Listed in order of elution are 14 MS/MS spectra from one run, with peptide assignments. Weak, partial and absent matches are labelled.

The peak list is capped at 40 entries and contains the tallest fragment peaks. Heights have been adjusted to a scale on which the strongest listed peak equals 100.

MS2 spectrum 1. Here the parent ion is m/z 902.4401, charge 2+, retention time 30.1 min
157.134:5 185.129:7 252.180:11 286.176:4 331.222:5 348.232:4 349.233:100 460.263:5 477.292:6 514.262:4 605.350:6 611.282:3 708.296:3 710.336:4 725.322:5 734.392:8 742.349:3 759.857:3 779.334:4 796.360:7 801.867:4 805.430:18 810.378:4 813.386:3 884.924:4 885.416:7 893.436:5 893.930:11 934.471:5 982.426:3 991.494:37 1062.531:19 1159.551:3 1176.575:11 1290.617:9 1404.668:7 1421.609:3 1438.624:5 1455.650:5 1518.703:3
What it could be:
1) ALTNNNNAGEAEQQPPK(+8) | secure
Peak annotations:
a2 157.134
b2 185.129
y2 252.180
b3 286.176
y3-H2O 331.222
y3 349.233
y4-NH3 460.263
y4 477.292
b5 514.262
y5 605.350
b6-NH3 611.282
b7-NH3 725.322
y6 734.392
b7 742.349
y14++ 759.857
b8-NH3 796.360
y15-NH3++ 801.867
y7 805.430
y15++ 810.378
b8 813.386
p-H2O++ 893.436
p-NH3++ 893.930
y8 934.471
b10-NH3 982.426
y9 991.494
y10 1062.531
y11-NH3 1159.551
y11 1176.575
y12 1290.617
y13 1404.668
b14-NH3 1438.624
b14 1455.650
y14 1518.703

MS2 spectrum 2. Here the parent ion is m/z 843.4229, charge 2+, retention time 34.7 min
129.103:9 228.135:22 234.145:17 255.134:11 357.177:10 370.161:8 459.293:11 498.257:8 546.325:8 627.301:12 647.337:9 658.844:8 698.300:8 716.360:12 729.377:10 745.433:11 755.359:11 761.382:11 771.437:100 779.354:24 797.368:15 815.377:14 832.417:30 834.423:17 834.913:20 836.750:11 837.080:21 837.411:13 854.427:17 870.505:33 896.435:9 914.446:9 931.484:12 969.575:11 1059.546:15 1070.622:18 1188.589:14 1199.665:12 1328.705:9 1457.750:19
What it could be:
1) (+26)-VEDKEQVANGEQVSK | probable
Peak annotations:
y1-H2O 129.103
internal QV 228.135
y2 234.145
b2 255.134
internal EQV 357.177
b3 370.161
b4 498.257
b5 627.301
y6 647.337
y12++ 658.844
y13++ 716.360
b6 755.359
y7 761.382
y8 832.417
p-H2O++ 834.423
p-NH3++ 834.913
b7 854.427
y9 931.484
y10 1059.546
y11 1188.589

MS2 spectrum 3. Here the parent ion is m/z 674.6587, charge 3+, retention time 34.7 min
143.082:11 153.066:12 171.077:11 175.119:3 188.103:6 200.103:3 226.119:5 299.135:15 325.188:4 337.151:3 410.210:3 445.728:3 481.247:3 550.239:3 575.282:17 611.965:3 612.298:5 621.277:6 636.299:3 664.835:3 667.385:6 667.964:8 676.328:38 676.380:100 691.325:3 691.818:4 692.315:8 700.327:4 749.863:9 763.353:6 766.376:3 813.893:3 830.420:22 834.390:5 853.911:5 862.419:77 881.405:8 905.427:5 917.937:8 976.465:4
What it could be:
1) (ac)-GAQPQVQGTHAAAAAANNM(ox)R | probable
Peak annotations:
a2 143.082
b2-H2O 153.066
b2 171.077
y1 175.119
internal AQ 200.103
internal QP 226.119
b3 299.135
internal PQV 325.188
y4 550.239
y17+++ 575.282
y5 621.277
y13++ 636.299
y14-H2O++ 691.325
y14-NH3++ 691.818
y6 692.315
y14++ 700.327
y15++ 749.863
y7 763.353
y16++ 813.893
y17-CH4SO++ 830.420
y8 834.390
y17-NH3++ 853.911
y17++ 862.419
y9 905.427
y18-NH3++ 917.937
y10 976.465

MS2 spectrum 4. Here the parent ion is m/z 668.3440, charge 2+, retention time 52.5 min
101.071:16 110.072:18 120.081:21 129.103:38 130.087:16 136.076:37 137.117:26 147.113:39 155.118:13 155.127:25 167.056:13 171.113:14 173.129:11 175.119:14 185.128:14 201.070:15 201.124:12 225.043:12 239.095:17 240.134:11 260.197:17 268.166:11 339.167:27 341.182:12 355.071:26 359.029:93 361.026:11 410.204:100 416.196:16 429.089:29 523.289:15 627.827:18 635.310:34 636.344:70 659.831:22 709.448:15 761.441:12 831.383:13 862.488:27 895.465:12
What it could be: not identified

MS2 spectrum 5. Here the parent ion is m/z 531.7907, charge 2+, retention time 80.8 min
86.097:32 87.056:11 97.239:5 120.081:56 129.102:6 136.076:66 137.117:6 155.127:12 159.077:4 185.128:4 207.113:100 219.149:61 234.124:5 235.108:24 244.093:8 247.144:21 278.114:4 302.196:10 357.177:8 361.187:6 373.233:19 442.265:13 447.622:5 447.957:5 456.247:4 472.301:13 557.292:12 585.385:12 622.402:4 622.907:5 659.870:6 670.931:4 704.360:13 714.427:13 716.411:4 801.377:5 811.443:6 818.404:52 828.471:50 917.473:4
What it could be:
1) AYNELVAFK(+8) | secure
Peak annotations:
imm(L/I) 86.097
imm(N) 87.056
imm(F) 120.081
imm(Y) 136.076
y1-H2O 137.117
y1 155.127
a2 207.113
b2 235.108
internal NE 244.093
internal YN 278.114
y2 302.196
internal NEL 357.177
y3 373.233
internal NELV 456.247
y4 472.301
y5 585.385
y6 714.427
y7-NH3 811.443
y7 828.471

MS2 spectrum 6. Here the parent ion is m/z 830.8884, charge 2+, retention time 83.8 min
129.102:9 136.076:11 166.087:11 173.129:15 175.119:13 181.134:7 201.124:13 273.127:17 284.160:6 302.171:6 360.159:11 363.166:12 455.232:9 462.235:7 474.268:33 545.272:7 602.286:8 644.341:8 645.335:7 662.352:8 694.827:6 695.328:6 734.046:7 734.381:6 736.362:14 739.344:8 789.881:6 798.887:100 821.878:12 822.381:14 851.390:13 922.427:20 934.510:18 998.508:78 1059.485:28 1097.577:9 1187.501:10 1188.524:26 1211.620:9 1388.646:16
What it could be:
1) (+26)-VM(ox)SIEHADFDGIER | probable
Peak annotations:
internal SI-CO 173.129
y1 175.119
internal SI 201.124
b2 273.127
b3 360.159
b4-H2O 455.232
y4 474.268
b5 602.286
y12++ 694.827
y12++ 13C 695.328
y6 736.362
b6 739.344
p-CH4SO++ 798.887
p-H2O++ 821.878
p-NH3++ 822.381
y7 851.390
y8 922.427
y9 1059.485
b10 1187.501
y10 1188.524
y12 1388.646

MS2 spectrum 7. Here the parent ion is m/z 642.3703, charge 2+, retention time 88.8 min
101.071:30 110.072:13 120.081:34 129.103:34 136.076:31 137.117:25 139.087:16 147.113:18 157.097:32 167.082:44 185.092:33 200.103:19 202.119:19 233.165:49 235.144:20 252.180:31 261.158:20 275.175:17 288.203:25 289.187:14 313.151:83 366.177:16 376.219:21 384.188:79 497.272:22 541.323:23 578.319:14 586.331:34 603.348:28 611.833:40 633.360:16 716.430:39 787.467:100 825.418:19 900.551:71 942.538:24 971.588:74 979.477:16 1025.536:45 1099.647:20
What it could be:
1) (ac)-AAQALAINISAAK | favoured
Peak annotations:
imm(Q) 101.071
y1-H2O 129.103
y1 147.113
a2 157.097
b2-H2O 167.082
b2 185.092
internal AQ 200.103
y3 289.187
b3 313.151
b4-H2O 366.177
y4 376.219
b4 384.188
b5 497.272
y11-H2O++ 541.323
y6 603.348
p-H2O++ 633.360
y7 716.430
y8 787.467
y9 900.551
y10 971.588
y11 1099.647

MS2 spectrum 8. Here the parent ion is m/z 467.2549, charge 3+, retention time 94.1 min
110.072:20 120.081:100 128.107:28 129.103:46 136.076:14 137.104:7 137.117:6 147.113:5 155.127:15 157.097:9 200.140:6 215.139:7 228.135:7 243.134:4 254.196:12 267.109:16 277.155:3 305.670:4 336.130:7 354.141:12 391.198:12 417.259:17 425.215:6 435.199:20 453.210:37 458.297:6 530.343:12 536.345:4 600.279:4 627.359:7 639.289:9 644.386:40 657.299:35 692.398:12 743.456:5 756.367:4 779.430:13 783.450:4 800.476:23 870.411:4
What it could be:
1) HESVFGVNLYVK(+8) | secure
Peak annotations:
imm(H) 110.072
imm(F) 120.081
internal GV-CO 129.103
imm(Y) 136.076
y1-H2O 137.117
y1 155.127
internal GV 157.097
internal NL-CO 200.140
internal NL 228.135
y2 254.196
b2 267.109
internal LY 277.155
b3-H2O 336.130
b3 354.141
internal NLY 391.198
y3 417.259
a4 425.215
b4-H2O 435.199
b4 453.210
y4 530.343
b5 600.279
y5-NH3 627.359
b6-H2O 639.289
y5 644.386
b6 657.299
y6 743.456
b7 756.367
y7-NH3 783.450
y7 800.476
b8 870.411

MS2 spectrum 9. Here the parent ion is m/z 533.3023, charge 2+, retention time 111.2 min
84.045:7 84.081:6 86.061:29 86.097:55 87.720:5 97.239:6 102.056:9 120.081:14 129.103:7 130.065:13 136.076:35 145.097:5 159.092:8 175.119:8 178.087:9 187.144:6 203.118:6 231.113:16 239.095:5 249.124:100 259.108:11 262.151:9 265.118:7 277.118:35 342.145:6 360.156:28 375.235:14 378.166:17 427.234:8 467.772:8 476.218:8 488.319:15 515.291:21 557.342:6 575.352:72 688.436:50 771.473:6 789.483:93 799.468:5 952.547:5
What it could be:
1) (ac)-AYTLSILSR | favoured
Peak annotations:
a1 86.061
imm(L/I) 86.097
imm(Y) 136.076
y1 175.119
a2 249.124
b2-H2O 259.108
y2 262.151
internal YT 265.118
b2 277.118
b3-H2O 360.156
y3 375.235
b3 378.166
y8-H2O++ 467.772
y4 488.319
y5-H2O 557.342
y5 575.352
y6 688.436
y7-H2O 771.473
y7 789.483
y8 952.547

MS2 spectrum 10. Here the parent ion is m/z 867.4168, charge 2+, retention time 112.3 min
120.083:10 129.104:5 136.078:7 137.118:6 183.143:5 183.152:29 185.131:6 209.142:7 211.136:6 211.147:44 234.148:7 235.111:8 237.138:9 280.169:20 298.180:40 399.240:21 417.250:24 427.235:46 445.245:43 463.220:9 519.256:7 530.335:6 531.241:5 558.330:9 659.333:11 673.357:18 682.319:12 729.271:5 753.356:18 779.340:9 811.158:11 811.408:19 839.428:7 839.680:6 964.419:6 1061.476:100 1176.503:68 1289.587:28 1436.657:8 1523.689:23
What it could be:
1) (+26)-LASFIDPNASEDDVSK | probable
Peak annotations:
imm(F) 120.083
a2 183.152
b2 211.147
y2 234.148
b3-H2O 280.169
b3 298.180
a4 417.250
b4-H2O 427.235
b4 445.245
internal SFID 463.220
a5 530.335
y10++ 531.241
b5 558.330
b6 673.357
y7 779.340
y9 964.419
y10 1061.476
y11 1176.503
y12 1289.587
y13 1436.657
y14 1523.689

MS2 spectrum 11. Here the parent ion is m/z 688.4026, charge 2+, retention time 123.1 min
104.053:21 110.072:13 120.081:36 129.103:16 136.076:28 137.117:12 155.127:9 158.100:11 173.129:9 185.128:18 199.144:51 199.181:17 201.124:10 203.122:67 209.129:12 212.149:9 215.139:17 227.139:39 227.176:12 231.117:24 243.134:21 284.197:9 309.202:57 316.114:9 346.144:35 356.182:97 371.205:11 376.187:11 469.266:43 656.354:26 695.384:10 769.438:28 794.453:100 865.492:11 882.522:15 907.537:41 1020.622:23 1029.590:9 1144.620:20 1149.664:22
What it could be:
1) (ac)-ALEILPNLVSHK | outside chance
Peak annotations:
imm(H) 110.072
y1-H2O 129.103
a2 199.144
internal IL-CO 199.181
b2-H2O 209.129
internal LE-CO 215.139
b2 227.139
internal IL 227.176
internal LE 243.134
b3 356.182
y3 371.205
b4 469.266
y7 794.453
y8 907.537
y9 1020.622
y10 1149.664

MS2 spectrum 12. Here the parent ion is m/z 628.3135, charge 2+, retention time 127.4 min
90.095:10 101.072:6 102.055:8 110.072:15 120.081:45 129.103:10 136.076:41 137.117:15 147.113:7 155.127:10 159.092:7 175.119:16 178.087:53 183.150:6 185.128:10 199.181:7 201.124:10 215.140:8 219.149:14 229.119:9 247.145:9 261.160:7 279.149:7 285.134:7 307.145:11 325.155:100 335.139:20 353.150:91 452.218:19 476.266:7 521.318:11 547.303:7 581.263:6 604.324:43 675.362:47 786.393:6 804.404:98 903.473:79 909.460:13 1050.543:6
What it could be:
1) (ac)-YFVEAGAMAVR | probable
Peak annotations:
imm(E) 102.055
imm(F) 120.081
imm(Y) 136.076
y1 175.119
a1 178.087
internal VE-CO 201.124
internal FV-CO 219.149
internal VE 229.119
internal FV 247.145
a2 325.155
b2-H2O 335.139
b2 353.150
b3 452.218
y4 476.266
y5 547.303
b4 581.263
y6 604.324
y7 675.362
y8-H2O 786.393
y8 804.404
y9 903.473
y10 1050.543

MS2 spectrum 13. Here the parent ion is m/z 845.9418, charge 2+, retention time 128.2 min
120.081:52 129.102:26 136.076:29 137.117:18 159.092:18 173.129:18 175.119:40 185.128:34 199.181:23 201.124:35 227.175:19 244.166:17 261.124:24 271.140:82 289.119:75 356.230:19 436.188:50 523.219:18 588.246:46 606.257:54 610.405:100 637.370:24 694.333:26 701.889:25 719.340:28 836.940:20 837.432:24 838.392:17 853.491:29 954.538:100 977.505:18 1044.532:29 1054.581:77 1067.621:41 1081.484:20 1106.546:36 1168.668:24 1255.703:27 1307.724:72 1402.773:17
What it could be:
1) (+26)-FDFSTITNEPPLKR | probable
Peak annotations:
imm(F) 120.081
y1 175.119
a2 261.124
b2 289.119
b3 436.188
b4 523.219
b5-H2O 606.257
y5 610.405
y12++ 701.889
b6-H2O 719.340
p-H2O++ 836.940
p-NH3++ 837.432
b7 838.392
y7 853.491
y8 954.538
y9 1067.621
b9 1081.484
y10 1168.668
y11 1255.703
y12 1402.773

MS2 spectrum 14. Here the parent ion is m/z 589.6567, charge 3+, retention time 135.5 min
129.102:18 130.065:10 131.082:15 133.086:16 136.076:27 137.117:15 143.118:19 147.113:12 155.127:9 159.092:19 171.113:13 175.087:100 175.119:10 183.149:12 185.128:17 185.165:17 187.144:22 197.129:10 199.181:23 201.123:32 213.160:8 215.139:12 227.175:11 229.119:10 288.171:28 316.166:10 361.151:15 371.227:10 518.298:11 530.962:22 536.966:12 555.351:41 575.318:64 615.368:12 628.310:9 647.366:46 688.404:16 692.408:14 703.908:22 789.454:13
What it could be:
1) SAW(ox)ILM(ox)DLIHPPLTK | uncertain
Peak annotations:
y1-H2O 129.102
a2 131.082
y1 147.113
imm(W) 159.092
b3 361.151
y13+++ 536.966
y5 555.351
y11-CH4SO++ 615.368
y11++ 647.366
y6 692.408
y12++ 703.908

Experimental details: Species: Drosophila melanogaster. Cleaved with trypsin. For these measurements the instrument was Q Exactive Plus and fragmentation was done by HCD.